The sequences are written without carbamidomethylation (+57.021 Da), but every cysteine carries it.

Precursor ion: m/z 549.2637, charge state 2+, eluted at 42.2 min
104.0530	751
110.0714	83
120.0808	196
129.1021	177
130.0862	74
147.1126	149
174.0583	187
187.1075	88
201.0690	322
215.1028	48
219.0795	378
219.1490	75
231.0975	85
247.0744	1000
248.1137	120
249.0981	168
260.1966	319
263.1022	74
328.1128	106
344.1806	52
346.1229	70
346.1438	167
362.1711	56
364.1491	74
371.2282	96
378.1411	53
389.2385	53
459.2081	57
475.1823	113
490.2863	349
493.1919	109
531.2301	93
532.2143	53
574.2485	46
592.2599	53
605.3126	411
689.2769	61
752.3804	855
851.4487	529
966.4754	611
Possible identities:
1. MN(deam)VFDTELK - secure
Chemical formula: C48H76N10O17S
Precursor mass error: +1.6 ppm
Intensity explained: 83%
Backbone bonds with an ion: 8 of 8
Protein's organism: Homo sapiens
Peaks accounted for: [(104.05, "M immonium"), (120.08, "F immonium"), (129.10, "y1-H2O"), (130.09, "y1-NH3"), (147.11, "y1"), (187.11, "internal N(deam)V-CO"), (215.10, "internal N(deam)V"), (219.08, "a2"), (231.10, "internal TE"), (247.07, "b2"), (260.20, "y2"), (263.10, "internal FD"), (328.11, "internal DTE-H2O"), (344.18, "internal TEL"), (346.12, "internal DTE"), (346.14, "b3"), (362.17, "internal N(deam)VF"), (364.15, "internal FDT"), (371.23, "y3-H2O"), (389.24, "y3"), (459.21, "internal DTEL"), (490.29, "y4"), (493.19, "internal FDTE"), (605.31, "y5"), (752.38, "y6"), (851.45, "y7"), (966.48, "y8")]

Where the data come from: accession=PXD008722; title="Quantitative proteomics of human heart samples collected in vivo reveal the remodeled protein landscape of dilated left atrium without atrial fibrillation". The sample analysed here came from Homo sapiens. Sample details: material: right atrium biopsy; clinical group: mitral valve regurgitation; fraction: 10. For digestion, trypsin was used. Fragmentation by HCD; spectra measured on Q Exactive.